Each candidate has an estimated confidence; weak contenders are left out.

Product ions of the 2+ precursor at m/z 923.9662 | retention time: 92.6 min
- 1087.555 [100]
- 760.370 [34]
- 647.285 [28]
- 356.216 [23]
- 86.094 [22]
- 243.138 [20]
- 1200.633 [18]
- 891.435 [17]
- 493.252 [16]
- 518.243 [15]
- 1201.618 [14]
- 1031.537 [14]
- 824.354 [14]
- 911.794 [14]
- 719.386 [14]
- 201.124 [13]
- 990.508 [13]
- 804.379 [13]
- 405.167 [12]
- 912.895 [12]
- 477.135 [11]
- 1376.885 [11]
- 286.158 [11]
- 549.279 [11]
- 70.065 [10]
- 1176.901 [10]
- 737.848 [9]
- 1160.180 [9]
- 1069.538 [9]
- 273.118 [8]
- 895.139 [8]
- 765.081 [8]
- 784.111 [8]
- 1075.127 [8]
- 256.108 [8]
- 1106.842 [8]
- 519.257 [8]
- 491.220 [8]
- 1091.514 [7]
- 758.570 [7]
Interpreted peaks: y4 = 549.279, y6 = 719.386, y8 = 891.435, y9 = 990.508, y10 = 1087.555, y11 = 1200.633, b2 = 243.138, b3 = 356.216, b5 = 647.285, b6 = 760.370, y10-H2O = 1069.538, y13-NH3++ = 737.848, int. IC[Carbamidomethyl]ML = 518.243, imm. P = 70.065, imm. L/I = 86.094
Best candidate: IEIC[Carbamidomethyl]MLPVGDGITLC[Carbamidomethyl]R [secure, 99%]
Mods: carbamidomethylation on C4 and carbamidomethylation on C15 | Formula: C78H135N21O24S3 | Theoretical neutral mass: 1845.9151 Da | Error: +1.5 ppm | Intensity explained: 57% | Stretches of unproven order: I1-E2, C4-M5, G9-D10, G11-I12, T13-R16

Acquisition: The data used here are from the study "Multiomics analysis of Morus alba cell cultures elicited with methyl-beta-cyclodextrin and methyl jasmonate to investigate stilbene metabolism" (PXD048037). Organism of origin: Morus alba. Conditions of this sample: material: suspension culture cells; extract: total protein, phenol extraction, tryptic digest. The peptides come from proteins digested with trypsin. How were the spectra acquired? On 6550 iFunnel Q-TOF LC/MS, using CID.